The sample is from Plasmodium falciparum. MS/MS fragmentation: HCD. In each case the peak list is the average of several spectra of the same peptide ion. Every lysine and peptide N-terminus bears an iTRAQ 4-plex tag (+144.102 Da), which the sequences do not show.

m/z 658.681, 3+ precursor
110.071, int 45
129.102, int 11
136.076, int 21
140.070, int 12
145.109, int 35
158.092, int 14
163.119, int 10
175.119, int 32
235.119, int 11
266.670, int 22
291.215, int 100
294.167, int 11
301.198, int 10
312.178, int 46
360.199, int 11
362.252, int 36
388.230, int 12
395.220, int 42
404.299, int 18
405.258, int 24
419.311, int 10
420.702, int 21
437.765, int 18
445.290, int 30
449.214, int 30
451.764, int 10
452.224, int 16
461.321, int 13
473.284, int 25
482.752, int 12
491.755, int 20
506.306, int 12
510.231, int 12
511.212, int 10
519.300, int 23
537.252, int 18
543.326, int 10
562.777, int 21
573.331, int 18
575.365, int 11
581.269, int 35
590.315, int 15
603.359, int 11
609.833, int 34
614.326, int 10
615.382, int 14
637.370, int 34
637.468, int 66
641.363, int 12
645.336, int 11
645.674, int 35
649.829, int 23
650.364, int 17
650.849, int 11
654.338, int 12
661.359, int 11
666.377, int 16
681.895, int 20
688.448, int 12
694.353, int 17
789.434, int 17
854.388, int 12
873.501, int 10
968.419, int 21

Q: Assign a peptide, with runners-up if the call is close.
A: KDEQIYNEFNNK (0.99)

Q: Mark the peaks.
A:
136.076	Y immonium
145.109	whole tag
266.670	b2²⁺
291.215	y1
388.230	y2-NH3
395.220	b4²⁺
405.258	y2
451.764	b5²⁺
519.300	y3
590.315	b7²⁺
789.434	b4

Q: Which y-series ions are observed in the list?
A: y1, y2 and y3.

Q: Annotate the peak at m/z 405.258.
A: You are looking at y2 at m/z 405.258, which corresponds to the last 2 residues (NK), charge 1+.